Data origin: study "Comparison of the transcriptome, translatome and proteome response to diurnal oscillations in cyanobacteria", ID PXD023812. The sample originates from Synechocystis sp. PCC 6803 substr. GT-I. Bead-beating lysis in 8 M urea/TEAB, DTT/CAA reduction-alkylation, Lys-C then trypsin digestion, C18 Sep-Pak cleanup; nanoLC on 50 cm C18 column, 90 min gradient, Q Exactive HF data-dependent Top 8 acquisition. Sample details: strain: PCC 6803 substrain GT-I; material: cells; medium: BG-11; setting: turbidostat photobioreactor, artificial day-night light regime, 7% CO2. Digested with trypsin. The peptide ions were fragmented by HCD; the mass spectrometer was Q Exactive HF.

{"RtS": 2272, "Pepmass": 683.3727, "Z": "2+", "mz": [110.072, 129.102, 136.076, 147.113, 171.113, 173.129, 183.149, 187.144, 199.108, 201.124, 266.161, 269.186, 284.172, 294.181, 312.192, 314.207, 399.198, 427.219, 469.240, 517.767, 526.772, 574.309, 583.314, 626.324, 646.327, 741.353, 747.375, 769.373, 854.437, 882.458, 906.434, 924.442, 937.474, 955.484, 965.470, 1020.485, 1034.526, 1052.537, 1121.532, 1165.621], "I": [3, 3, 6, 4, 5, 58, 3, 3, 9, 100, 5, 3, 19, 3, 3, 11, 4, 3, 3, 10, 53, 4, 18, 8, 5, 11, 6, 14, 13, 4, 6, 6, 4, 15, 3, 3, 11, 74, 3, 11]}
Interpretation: TVLPTIDNLDHK
Reliability: 99%
Elemental formula: C60H100N16O20
Theoretical neutral mass: 1364.7300 Da
Cleavages seen: 9 of 11
Measured neutral mass: 1364.731 Da
Order taken from the database: T1-V2, N8-L9
Fragment assignments: 147.113 = y1, 284.172 = y2, 399.198 = y3, 626.324 = y5, 741.353 = y6, 854.437 = y7, 955.484 = y8, 1052.537 = y9, 526.772 = y9²⁺, 1165.621 = y10, 583.314 = y10²⁺, 201.124 = b2, 314.207 = b3, 129.102 = y1-H2O, 266.161 = y2-H2O, 937.474 = y8-H2O, 469.240 = y8-H2O²⁺, 1034.526 = y9-H2O, 517.767 = y9-H2O²⁺, 574.309 = y10-H2O²⁺, 173.129 = a2, 171.113 = int(PT-CO), 199.108 = int(PT), 294.181 = int(LPT-H2O), 312.192 = int(LPT), 427.219 = int(PTID), 110.072 = immonium H
Further peaks fit a co-eluting peptide: VFTSWTGGGAAASR (2+), giving 646.327 = y8, 747.375 = y9, 1020.485 = y11, 1121.532 = y12